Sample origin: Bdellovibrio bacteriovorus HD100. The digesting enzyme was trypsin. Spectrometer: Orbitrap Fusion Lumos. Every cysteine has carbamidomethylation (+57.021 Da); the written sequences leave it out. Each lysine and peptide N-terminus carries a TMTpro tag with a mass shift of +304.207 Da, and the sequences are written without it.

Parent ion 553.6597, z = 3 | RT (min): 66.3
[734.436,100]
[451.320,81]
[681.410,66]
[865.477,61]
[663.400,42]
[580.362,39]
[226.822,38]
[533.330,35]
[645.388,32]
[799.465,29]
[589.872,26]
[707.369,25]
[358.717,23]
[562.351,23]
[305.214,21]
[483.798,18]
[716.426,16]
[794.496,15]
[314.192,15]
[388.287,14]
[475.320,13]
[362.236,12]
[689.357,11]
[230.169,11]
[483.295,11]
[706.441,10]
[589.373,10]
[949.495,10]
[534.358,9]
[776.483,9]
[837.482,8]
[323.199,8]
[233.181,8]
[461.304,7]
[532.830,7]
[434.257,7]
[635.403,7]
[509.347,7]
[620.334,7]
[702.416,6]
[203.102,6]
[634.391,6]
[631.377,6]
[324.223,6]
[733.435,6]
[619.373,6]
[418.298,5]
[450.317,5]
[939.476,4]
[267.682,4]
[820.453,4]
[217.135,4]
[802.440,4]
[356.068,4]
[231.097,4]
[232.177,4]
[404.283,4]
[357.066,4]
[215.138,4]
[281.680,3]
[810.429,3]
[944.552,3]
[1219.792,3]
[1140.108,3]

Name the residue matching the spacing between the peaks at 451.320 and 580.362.
The interval measures 129.042 and matches glutamate (E), residue mass 129.043.

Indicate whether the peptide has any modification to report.
No, nothing to report.

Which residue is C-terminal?
Lysine, symbol K.

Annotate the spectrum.
451.320 [y1 +K]; 580.362 [y2 +E]; 681.410 [y3 +T]; 794.496 [y4 +I]; 362.236 [b1 +G]; 475.320 [b2 +L]; 562.351 [b3 +S]; 663.400 [b4 +T]; 734.436 [b5 +A]; 865.477 [b6 +M]; 281.680 [y2-18(2+)]; 776.483 [y4-18]; 645.388 [b4-18]; 716.426 [b5-18]; 534.358 [a3]; 635.403 [a4]; 706.441 [a5]; 837.482 [a6]; 203.102 [int. TE-28]; 215.138 [int. IT]; 231.097 [int. TE]; 305.214 [whole tag]

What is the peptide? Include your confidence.
1) GLSTAMITEK | confident, 99%

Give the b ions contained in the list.
b1, b2, b3, b4, b5 and b6.

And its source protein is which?
Alkyl hydroperoxide reductase, subunit F (ahpF, Q6MK91), residues 240 to 249.

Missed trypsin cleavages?
Zero missed sites.

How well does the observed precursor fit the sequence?
Calculation gives m/z 553.6596, hence an error of +0.2 ppm.